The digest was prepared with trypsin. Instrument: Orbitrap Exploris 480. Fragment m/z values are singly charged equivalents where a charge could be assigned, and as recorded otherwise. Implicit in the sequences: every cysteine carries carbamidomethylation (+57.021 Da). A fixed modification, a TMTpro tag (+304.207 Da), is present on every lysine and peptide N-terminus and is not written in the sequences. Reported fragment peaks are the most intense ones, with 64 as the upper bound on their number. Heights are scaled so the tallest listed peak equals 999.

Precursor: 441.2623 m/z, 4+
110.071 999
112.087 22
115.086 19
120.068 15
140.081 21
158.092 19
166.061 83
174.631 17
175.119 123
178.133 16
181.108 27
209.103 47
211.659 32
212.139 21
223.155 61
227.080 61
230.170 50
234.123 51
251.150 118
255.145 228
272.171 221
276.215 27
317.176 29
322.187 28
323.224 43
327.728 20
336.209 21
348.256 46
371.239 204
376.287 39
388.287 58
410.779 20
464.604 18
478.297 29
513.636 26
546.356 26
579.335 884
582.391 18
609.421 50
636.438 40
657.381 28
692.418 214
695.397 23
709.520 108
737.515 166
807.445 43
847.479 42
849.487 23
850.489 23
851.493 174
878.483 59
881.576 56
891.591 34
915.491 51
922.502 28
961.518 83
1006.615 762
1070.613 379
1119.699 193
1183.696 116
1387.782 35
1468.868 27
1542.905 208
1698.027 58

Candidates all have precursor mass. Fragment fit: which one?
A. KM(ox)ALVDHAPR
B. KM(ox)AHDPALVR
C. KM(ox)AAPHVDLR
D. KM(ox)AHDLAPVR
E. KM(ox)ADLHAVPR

KM(ox)ADLHAVPR, candidate E. Matched b and y ions stand at 6 for A, 5 for B, 5 for C, 7 for D and 12 for E.

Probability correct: 99%
Explained peaks:
- 110.07: imm H
- 579.34: y5
- 1006.62: b4-CH4SO
- 1070.61: b4
- 255.15: y2-NH3
- 272.17: y2
- 692.42: y6
- 371.24: y3
- 1119.70: b5-CH4SO
- 737.52: b1
- 175.12: y1
- 251.15: internal-LH
- 1183.70: b5
- 709.52: a1
- 961.52: y9-CH4SO
- 223.16: internal-LH-CO
- 878.48: y8
- 209.10: internal-HA
- 807.45: y7
- 891.59: b3-CH4SO
- 478.30: b3++
- 322.19: internal-LHA
- 181.11: internal-HA-CO
- 112.09: imm R-NH3
- 158.09: y1-NH3
- 464.60: b7+++